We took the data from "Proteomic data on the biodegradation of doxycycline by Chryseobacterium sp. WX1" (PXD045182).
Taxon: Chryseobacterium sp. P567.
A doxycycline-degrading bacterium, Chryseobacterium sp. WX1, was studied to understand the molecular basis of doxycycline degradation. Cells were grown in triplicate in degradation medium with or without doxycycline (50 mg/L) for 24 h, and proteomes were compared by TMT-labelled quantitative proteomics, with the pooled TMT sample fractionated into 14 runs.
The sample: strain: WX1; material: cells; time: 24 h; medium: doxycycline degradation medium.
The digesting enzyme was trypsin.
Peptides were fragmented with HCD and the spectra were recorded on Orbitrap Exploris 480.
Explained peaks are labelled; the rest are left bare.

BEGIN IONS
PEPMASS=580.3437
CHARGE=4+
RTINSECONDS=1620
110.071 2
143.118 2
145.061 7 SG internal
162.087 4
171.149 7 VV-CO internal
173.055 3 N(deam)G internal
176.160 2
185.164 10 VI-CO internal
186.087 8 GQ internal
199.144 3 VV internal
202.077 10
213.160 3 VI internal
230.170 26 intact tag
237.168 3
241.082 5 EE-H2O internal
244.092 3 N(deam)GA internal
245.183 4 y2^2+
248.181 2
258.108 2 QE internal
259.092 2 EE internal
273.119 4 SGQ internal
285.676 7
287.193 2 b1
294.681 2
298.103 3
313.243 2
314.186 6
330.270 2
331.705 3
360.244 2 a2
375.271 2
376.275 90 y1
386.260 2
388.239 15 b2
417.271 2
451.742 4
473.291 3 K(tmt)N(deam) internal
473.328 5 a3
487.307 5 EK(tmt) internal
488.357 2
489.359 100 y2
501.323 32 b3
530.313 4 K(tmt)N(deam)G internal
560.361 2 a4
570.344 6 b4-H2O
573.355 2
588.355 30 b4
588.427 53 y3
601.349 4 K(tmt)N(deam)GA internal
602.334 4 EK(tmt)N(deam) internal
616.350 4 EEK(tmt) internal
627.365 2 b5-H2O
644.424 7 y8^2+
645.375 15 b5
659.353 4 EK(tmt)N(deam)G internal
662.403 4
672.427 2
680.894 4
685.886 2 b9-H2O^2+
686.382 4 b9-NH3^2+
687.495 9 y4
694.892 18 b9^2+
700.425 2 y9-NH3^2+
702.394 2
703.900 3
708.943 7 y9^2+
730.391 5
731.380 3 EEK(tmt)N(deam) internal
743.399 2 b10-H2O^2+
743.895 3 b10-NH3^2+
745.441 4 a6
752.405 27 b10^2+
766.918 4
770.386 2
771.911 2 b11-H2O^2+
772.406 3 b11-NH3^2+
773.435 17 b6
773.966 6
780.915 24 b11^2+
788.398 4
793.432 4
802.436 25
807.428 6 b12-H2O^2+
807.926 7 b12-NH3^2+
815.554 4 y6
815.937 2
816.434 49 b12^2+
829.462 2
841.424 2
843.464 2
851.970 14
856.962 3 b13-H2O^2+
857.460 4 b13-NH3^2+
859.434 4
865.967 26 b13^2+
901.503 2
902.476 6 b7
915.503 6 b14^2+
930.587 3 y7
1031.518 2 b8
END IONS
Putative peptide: (tmt)-GTISGQEEK(tmt)N(deam)GAVVIK(tmt)
Est. probability: 99%
Close rivals: none found
Modifications: a TMT 6/10/11-plex tag on the N-terminus, a TMT 6/10/11-plex tag on K9, deamidation on N10 and a TMT 6/10/11-plex tag on K16 | Formula: C93[13C]12H179N22[15N]3O32 | Intensity explained: 82% | Backbone bonds with an ion: 15 of 15 | From protein: Elongation factor G (fusA, A0A1Z3W7D5) | Residues: 641-656 | Order not shown by the fragments: none